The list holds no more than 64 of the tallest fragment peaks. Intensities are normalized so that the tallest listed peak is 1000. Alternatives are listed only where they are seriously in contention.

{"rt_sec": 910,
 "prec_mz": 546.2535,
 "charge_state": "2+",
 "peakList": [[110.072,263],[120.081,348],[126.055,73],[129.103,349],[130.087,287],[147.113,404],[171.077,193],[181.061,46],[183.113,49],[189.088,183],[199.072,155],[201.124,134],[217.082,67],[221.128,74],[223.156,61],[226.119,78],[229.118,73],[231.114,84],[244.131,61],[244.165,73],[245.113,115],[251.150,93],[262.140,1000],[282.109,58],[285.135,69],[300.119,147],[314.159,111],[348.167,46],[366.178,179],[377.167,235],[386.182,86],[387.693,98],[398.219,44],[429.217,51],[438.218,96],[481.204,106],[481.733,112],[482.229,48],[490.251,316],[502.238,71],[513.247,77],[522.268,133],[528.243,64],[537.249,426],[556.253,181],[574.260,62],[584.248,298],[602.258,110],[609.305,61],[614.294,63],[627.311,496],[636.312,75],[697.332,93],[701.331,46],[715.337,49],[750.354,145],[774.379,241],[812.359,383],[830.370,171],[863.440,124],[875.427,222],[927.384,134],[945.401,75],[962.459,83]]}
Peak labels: {"imm(H)": 110.07, "imm(F)": 120.08, "y1-18": 129.10, "y1-17": 130.09, "y1": 147.11, "a2": 189.09, "b2-18": 199.07, "int. ID-28": 201.12, "b2": 217.08, "int. HI-28": 223.16, "int. ID": 229.12, "y2-18": 244.13, "y2-17": 245.11, "int. HI": 251.15, "y2": 262.14, "int. FH": 285.14, "b3-18": 300.12, "y5^2": 314.16, "int. HID": 366.18, "y3": 377.17, "int. TFH": 386.18, "y6^2": 387.69, "int. FHI": 398.22, "y7^2": 438.22, "int. HIDD": 481.20, "y8^2": 481.73, "y4": 490.25, "int. FHID": 513.25, "precursor-18^2": 537.25, "a5": 574.26, "b5-18": 584.25, "b5": 602.26, "y5-18": 609.31, "y5": 627.31, "b6-18": 697.33, "b6": 715.34, "y6": 774.38, "b7-18": 812.36, "b7": 830.37, "y7": 875.43, "b8-18": 927.38, "b8": 945.40, "y8": 962.46}
Suggested sequence: ESTFHIDDK
Est. probability: 99%
Also possible: none close
Modified residues: none
Elemental formula: C47H70N12O18
Precursor error: -0.6 ppm
Intensity explained: 82%
Observed mass: 1090.492 Da
Order not shown by the fragments: none

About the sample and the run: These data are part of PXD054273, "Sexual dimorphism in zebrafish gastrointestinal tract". The sample material stems from Danio rerio. Sample details: material: gastrointestinal tract. Proteolysis was carried out with trypsin. Precursors were fragmented using HCD; instrument: Q Exactive HF.